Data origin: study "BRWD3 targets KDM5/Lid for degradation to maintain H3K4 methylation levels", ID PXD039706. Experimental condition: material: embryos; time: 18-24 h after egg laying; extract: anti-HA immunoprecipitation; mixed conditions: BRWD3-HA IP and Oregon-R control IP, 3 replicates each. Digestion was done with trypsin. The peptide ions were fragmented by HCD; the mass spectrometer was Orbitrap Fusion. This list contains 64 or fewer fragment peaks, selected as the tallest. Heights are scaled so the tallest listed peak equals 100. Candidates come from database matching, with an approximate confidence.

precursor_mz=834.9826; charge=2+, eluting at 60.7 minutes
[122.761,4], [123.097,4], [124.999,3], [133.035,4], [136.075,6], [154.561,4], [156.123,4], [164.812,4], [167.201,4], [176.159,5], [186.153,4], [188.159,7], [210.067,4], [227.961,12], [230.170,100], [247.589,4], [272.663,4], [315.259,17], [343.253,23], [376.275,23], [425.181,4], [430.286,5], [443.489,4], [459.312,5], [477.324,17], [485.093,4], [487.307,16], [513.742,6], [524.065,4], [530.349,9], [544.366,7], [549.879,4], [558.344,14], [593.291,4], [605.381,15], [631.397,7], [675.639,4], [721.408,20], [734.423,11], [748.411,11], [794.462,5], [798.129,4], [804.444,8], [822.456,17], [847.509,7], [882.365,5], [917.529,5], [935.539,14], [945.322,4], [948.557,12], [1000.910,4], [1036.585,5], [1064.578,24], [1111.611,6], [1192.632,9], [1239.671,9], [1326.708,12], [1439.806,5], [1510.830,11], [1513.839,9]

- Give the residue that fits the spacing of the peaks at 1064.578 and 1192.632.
  Between the peaks lies a gap of 128.054, matching glutamine (Q), for which the residue mass is 128.059.

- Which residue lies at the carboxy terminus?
  Lysine [K].

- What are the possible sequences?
  (tmt)-LSGAYTLEQTK(tmt) (confidence 0.99)

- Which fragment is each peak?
  - y1, 376.275
- y2, 477.324
- y3, 605.381
- y4, 734.423
- y5, 847.509
- y6, 948.557
- y7, 1111.611
- y9, 1239.671
- y10, 1326.708
- b1, 343.253
- b2, 430.286
- b3, 487.307
- b4, 558.344
- b5, 721.408
- b6, 822.456
- b7, 935.539
- b8, 1064.578
- b9, 1192.632
- b6-H2O, 804.444
- b7-H2O, 917.529
- a1, 315.259
- a3, 459.312
- a4, 530.349
- a6, 794.462
- a8, 1036.585
- immonium Y, 136.075
- tag ion, 230.170

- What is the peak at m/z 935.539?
  mz=935.539; ion=b7; description=the first 7 residues (LSGAYTL), charge 1+

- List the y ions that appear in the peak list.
  y1, y2, y3, y4, y5, y6, y7, y9 and y10.

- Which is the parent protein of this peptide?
  Longitudinals lacking protein, isoform G (lola, P42283), residues 139 to 149; the same sequence is also encoded elsewhere (other genes: 1).

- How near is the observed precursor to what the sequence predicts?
  The mass error is +0.4 ppm, as the calculated m/z is 834.9823.